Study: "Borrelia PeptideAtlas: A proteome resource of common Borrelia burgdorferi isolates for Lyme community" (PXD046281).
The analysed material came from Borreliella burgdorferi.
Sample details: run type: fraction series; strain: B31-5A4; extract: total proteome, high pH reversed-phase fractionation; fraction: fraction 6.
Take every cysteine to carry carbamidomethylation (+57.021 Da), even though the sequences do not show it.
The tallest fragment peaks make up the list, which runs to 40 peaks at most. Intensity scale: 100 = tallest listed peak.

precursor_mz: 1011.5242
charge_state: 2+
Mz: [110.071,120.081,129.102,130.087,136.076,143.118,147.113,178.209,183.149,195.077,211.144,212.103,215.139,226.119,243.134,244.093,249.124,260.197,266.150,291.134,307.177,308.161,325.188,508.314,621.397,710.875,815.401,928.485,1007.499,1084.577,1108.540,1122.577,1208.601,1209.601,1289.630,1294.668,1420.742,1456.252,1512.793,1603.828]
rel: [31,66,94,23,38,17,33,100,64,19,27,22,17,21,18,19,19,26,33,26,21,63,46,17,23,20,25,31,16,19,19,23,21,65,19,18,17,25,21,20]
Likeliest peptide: unidentified
Neutral mass: 2021.034 Da